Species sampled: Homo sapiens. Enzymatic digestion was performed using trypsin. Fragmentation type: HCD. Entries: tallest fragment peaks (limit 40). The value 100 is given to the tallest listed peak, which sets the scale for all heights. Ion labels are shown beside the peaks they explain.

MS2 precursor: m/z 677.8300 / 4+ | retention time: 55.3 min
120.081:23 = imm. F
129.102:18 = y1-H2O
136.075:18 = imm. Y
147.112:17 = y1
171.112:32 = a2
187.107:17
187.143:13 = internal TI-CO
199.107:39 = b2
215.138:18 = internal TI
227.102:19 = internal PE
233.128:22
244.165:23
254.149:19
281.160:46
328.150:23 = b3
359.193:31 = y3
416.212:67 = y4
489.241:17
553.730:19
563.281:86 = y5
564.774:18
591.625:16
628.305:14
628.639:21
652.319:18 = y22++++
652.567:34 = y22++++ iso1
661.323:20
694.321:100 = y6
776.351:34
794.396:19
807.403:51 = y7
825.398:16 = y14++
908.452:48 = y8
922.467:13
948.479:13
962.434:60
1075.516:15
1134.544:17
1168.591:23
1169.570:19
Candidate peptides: {"TPELNLDQFHDKTPYTIMFGPDK selected as M+1": 0.85, "something unlisted": 0.15}
Mods: none
Elemental formula: C123H183N29O38S
Bonds covered: 11 of 22
Protein's organism: Homo sapiens
Order taken from the database: L4-F9, H10-Y15, P21-D22